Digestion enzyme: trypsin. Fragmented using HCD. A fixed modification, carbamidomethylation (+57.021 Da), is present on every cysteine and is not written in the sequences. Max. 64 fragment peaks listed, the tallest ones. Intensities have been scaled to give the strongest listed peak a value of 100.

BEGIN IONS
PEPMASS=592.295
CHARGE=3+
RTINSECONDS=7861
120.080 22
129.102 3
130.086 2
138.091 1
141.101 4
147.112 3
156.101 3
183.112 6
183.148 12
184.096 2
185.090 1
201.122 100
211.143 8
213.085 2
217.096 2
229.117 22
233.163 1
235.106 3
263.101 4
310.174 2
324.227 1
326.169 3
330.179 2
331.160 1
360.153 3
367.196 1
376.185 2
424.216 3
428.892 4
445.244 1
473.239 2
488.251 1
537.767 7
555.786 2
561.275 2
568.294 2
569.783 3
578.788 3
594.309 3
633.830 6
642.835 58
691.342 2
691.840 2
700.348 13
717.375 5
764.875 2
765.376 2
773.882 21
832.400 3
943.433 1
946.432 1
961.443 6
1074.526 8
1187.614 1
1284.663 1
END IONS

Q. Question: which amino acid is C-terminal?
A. Lysine, i.e. K.

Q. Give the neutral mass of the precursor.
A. 1773.863 Da [(m/z − 1.00728) × 3].

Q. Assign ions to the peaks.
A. 147.11 y1 | 310.17 y2 | 367.20 y3 | 424.22 y4 | 561.28 y5 | 717.38 y6 | 832.40 y7 | 961.44 y8 | 1074.53 y9 | 537.77 y9²⁺ | 1187.61 y10 | 594.31 y10²⁺ | 1284.66 y11 | 642.84 y11²⁺ | 700.35 y12²⁺ | 773.88 y13²⁺ | 229.12 b2 | 376.19 b3 | 129.10 y1-H2O | 130.09 y1-NH3 | 943.43 y8-H2O | 633.83 y11-H2O²⁺ | 691.34 y12-H2O²⁺ | 691.84 y12-NH3²⁺ | 764.88 y13-H2O²⁺ | 765.38 y13-NH3²⁺ | 201.12 a2 | 183.15 internal-PI-CO | 185.09 internal-DP-CO | 211.14 internal-PI | 213.09 internal-DP | 235.11 internal-FD-CO | 263.10 internal-FD | 324.23 internal-PII | 326.17 internal-DPI | 360.15 internal-FDP | 473.24 internal-LFDP | 568.29 internal-PIIED | 120.08 imm. F

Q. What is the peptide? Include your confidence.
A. DLFDPIIEDRHGGYK, probability 99%

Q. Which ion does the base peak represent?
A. The peak at m/z 201.122 is the ion a2, which here means the first 2 residues (DL), charge 1+, minus CO.

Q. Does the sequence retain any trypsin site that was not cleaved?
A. Yes: after R10 (1 in all).

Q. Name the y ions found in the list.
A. y1, y2, y3, y4, y5, y6, y7, y8, y9, y10, y11, y12 and y13.

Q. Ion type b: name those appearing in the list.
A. b2 and b3.